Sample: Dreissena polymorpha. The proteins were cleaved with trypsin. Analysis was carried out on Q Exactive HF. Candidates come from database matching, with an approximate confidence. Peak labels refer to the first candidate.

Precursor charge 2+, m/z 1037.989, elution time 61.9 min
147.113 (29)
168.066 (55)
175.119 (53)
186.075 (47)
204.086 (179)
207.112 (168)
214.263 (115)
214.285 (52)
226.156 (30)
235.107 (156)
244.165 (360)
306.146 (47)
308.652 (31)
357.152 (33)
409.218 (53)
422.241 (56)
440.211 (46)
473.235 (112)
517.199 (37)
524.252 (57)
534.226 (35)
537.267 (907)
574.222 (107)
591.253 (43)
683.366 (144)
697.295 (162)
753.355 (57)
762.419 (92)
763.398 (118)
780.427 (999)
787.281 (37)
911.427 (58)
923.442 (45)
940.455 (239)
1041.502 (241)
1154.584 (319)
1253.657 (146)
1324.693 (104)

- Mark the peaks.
  147.113  y1
244.165  y2
473.235  y4
683.366  y6
780.427  y7
940.455  y8
1041.502  y9
1154.584  y10
1253.657  y11
1324.693  y12
235.107  b2
306.146  b3
534.226  b5
591.253  b6
226.156  y2-H2O
762.419  y7-H2O
763.398  y7-NH3
517.199  b5-NH3
574.222  b6-NH3
207.112  a2
357.152  internal-ANNG
422.241  internal-PPLN
440.211  internal-PLND
537.267  internal-PPLND

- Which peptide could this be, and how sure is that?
  SFANNGC(cam)AVLTC(cam)PPLNDPK
Estimated confidence: 99%

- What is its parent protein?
  Sushi, von Willebrand factor type A, EGF and pentraxin domain-containing protein 1 (DPMN_082738, A0A9D3Y9T2), residues 368 to 386.